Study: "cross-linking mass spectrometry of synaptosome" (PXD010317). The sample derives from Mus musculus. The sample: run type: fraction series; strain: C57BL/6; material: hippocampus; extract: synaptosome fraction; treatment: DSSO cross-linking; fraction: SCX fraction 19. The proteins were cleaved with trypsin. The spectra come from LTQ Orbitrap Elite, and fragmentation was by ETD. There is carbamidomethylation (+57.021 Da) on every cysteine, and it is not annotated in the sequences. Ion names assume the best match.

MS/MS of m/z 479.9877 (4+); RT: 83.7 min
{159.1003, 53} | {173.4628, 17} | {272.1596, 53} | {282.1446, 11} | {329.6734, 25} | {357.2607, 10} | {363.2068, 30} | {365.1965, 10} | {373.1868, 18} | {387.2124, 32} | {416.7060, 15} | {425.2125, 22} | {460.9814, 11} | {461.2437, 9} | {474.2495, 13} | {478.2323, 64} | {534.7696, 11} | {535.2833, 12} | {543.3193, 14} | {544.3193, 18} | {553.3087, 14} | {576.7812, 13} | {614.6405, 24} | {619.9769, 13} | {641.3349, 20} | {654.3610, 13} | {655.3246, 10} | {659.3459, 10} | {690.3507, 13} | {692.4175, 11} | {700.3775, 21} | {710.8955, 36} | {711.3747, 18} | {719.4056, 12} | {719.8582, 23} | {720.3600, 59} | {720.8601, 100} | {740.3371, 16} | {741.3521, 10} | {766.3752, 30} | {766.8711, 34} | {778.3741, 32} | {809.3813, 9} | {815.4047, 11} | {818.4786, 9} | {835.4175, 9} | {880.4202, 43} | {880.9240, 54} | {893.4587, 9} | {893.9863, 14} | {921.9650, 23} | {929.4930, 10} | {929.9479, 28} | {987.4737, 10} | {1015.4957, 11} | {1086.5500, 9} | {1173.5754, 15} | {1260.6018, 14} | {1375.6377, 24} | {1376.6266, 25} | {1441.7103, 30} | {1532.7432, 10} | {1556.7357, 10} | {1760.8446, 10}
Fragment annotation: z1 = 159.1003; z3 = 387.2124; z4 = 543.3193; z4^2 = 272.1596; z5^2 = 329.6734; z6^2 = 373.1868; z7^2 = 416.7060; z9^2 = 534.7696; z12^2 = 720.8601; z13^2 = 778.3741; c3 = 363.2068; c4 = 478.2323; c8 = 987.4737; c9 = 1086.5500; c10 = 1173.5754; c11 = 1260.6018; c12 = 1375.6377; c13^2 = 766.3752; c15^2 = 880.4202; z4+H = 544.3193; z5+H = 659.3459; c13^2 isotope = 766.8711; c15^2 isotope = 880.9240
Peptide candidates:
- TMLDFPQHVSSDREVR - 99%
Bond coverage: 10 of 15
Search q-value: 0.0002
Protein's organism: Mus musculus
Residues the ladder does not order: T1-L3, F5-Q7, E14-V15